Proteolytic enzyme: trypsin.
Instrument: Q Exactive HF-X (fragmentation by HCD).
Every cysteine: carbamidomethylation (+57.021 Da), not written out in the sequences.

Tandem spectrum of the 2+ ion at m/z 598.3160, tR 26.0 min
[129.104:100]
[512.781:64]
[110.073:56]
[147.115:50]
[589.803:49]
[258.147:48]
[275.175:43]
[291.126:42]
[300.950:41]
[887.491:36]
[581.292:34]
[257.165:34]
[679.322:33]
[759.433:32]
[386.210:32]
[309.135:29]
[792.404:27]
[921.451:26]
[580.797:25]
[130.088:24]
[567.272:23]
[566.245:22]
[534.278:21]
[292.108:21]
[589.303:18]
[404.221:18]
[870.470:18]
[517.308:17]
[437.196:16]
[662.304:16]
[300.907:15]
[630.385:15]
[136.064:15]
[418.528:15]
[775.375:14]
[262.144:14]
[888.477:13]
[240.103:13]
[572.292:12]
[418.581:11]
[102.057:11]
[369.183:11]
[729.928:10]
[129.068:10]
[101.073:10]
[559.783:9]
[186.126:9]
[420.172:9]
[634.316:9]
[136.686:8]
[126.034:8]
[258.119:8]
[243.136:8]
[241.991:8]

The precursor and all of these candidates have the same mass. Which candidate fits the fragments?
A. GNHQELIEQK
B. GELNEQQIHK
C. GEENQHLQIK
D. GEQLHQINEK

Result: A, GNHQELIEQK. How many b and y ions does each candidate match? 13 for A, 1 for B, 1 for C and 1 for D.

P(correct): 99%
Labelled peaks: {"101.073": "Q immonium", "102.057": "E immonium", "110.073": "H immonium", "129.104": "y(1)-H2O", "130.088": "y(1)-NH3", "147.115": "y(1)", "243.136": "int(EL)", "257.165": "y(2)-H2O", "258.147": "y(2)-NH3", "275.175": "y(2)", "291.126": "b(3)-H2O", "292.108": "b(3)-NH3", "309.135": "b(3)", "386.210": "y(3)-H2O", "404.221": "y(3)", "420.172": "b(4)-NH3", "437.196": "b(4)", "512.781": "y(8)++", "517.308": "y(4)", "566.245": "b(5)", "589.303": "parent-H2O++", "589.803": "parent-NH3++", "630.385": "y(5)", "662.304": "b(6)-NH3", "679.322": "b(6)", "759.433": "y(6)", "775.375": "b(7)-NH3", "792.404": "b(7)", "870.470": "y(7)-NH3", "887.491": "y(7)", "921.451": "b(8)"}